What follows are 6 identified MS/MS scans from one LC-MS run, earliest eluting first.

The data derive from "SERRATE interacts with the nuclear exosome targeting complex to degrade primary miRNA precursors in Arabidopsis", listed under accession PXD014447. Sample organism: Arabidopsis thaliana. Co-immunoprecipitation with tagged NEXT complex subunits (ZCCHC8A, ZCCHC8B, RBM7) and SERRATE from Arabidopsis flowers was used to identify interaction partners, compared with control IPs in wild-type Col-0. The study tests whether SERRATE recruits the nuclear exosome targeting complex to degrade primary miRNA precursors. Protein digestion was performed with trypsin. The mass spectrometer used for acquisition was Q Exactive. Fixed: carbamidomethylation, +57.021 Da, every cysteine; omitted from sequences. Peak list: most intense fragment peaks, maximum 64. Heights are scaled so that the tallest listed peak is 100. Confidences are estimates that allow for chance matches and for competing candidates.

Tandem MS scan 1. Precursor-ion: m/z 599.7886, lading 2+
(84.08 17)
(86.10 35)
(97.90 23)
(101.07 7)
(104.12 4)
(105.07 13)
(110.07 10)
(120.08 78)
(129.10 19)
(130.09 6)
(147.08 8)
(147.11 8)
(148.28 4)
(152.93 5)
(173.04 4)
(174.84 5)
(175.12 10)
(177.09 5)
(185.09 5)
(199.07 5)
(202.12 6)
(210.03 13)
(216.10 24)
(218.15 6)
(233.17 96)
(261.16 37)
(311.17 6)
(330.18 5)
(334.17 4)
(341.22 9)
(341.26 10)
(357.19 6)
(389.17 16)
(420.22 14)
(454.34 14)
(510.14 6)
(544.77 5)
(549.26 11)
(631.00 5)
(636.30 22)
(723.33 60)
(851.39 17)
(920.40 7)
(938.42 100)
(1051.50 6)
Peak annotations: 175.12 y1, 420.22 y4, 549.26 y5, 636.30 y6, 723.33 y7, 851.39 y8, 938.42 y9, 1051.50 y10, 261.16 b2, 330.18 b3-H2O, 233.17 a2, 216.10 int. SQ, 86.10 Imm-L/I, 101.07 Imm-Q, 120.08 Imm-F
Top hit: FLSQSSESSAR
Est. probability: 99%
Could also be: -
Mods: none; Theoretical neutral mass: 1197.5626 Da

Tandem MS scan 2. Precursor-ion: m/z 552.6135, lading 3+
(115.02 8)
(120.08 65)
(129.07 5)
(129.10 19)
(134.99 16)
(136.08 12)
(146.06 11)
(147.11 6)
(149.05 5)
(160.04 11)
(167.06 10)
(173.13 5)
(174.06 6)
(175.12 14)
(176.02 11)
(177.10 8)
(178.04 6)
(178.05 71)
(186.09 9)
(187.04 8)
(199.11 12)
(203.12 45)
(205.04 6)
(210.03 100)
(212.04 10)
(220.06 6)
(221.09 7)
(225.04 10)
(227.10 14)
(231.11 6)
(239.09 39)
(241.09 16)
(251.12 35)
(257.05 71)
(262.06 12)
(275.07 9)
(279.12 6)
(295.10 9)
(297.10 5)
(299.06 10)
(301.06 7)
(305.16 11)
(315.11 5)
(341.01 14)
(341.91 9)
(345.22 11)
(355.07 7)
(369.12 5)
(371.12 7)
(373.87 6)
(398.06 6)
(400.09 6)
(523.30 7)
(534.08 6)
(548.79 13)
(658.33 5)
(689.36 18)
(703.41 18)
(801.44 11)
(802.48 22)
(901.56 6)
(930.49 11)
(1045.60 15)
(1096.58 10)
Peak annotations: 175.12 y1, 703.41 y6, 802.48 y7, 901.56 y8, 1045.60 y10, 523.30 y10^2, 689.36 y14^2, 279.12 b2, 251.12 a2, 120.08 Imm-F
Top hit: FMGGSMGSVVGEKITR
Est. probability: 90%
Could also be: -
Mods: none; Theoretical neutral mass: 1654.8171 Da; Species: Arabidopsis thaliana

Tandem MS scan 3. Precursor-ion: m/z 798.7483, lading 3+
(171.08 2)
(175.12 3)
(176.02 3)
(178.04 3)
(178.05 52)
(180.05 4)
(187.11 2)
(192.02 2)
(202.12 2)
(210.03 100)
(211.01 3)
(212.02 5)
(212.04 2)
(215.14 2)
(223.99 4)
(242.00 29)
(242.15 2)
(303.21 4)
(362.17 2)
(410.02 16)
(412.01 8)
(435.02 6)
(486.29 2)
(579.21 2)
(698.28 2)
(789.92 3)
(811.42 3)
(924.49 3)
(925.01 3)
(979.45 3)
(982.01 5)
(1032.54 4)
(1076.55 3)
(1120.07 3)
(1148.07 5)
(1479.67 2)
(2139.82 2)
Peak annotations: 175.12 y1, 303.21 y2, 811.42 y13^2, 924.49 y15^2, 982.01 y16^2, 1032.54 y17^2, 1148.07 y20^2
Top hit: VGSSTDLITQRVEFVQESDKR
Est. probability: 90%
Could also be: -
Mods: none; Theoretical neutral mass: 2393.2187 Da

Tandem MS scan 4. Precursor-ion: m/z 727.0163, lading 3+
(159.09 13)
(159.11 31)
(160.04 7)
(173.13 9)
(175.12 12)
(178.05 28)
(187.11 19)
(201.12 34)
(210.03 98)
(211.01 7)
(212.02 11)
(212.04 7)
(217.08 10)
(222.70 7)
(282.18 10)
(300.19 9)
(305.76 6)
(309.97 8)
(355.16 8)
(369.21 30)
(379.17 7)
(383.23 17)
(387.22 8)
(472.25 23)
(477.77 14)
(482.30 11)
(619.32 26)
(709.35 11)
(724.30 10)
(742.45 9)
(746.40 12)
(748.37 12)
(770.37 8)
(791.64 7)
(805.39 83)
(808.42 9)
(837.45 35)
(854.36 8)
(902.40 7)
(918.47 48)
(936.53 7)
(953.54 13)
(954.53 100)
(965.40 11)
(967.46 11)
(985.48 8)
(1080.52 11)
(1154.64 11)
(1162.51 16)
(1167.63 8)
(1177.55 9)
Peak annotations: 175.12 y1, 472.25 y4, 619.32 y5, 748.37 y6, 805.39 y7, 918.47 y8, 187.11 b2, 1162.51 b11, 159.11 a2
Top hit: VSEKTANMEDGVLGEFPAER
Est. probability: 90%
Could also be: -
Mods: none; Theoretical neutral mass: 2178.0263 Da

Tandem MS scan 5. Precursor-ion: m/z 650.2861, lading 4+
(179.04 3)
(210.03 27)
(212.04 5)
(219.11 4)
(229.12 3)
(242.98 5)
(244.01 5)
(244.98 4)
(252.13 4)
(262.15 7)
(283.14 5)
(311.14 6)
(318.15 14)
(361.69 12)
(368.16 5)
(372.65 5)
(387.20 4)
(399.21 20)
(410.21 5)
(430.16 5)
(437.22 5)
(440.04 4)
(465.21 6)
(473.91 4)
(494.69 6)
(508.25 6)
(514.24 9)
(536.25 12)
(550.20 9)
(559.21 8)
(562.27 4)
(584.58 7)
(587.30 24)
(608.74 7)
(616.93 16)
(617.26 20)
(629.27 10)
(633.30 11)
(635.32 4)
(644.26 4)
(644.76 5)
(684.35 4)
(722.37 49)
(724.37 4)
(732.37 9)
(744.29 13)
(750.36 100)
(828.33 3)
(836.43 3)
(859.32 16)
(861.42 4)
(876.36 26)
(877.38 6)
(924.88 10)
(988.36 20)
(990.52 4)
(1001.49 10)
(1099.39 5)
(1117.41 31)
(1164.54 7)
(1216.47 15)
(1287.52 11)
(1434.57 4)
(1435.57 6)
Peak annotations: 262.15 y2, 399.21 y3, 514.24 y4, 629.27 y5, 744.29 y6, 372.65 y6^2, 859.32 y7, 430.16 y7^2, 988.36 y8, 494.69 y8^2, 1117.41 y9, 559.21 y9^2, 1216.47 y10, 608.74 y10^2, 1287.52 y11, 644.26 y11^2, 1434.57 y12, 876.36 y15^2, 584.58 y15^3, 924.88 y16^2, 616.93 y16^3, 587.30 b5, 750.36 b6, 1001.49 b9, 1099.39 y9-H2O, 550.20 y9-H2O^2, 732.37 b13-H2O^2, 722.37 a6, 219.11 int. FA, 229.12 int. VE, 252.13 int. PPG, 283.14 int. YF-CO, 311.14 int. YF, 318.15 int. GYP, 368.16 int. GYF, 465.21 int. PGYF, 536.25 int. PGYFA, 562.27 int. PPGYF, 633.30 int. PPGYFA, 635.32 int. PGYFAV, 617.26 y16^3 13C, 644.76 y11^2 13C, 1435.57 y12 13C
Top hit: MREIGYPPGYFAVEEDDDDHSR
Est. probability: 99%
Could also be: -
Mods: none; Theoretical neutral mass: 2597.1129 Da

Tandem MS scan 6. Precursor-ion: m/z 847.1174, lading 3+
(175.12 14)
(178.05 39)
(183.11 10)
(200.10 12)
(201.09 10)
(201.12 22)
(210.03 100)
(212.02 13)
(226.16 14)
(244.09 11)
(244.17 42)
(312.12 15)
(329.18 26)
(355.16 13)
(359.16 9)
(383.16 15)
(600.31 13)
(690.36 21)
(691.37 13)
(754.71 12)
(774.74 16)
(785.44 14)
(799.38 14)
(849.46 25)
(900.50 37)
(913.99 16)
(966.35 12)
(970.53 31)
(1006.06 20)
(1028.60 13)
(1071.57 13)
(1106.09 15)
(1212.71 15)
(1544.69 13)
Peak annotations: 244.17 y2, 690.36 y5, 900.50 y7, 1028.60 y8, 1212.71 y10, 849.46 y15^2, 913.99 y16^2, 970.53 y17^2, 1006.06 y18^2, 1106.09 y20^2, 201.12 b2, 329.18 b3, 600.31 b6, 226.16 y2-H2O, 183.11 b2-H2O, 200.10 int. QA, 201.09 int. AE, 244.09 int. EGG
Top hit: SLQAEAIEGGELEAIKPLPWYPK
Est. probability: 99%
Could also be: -
Mods: none; Theoretical neutral mass: 2538.3370 Da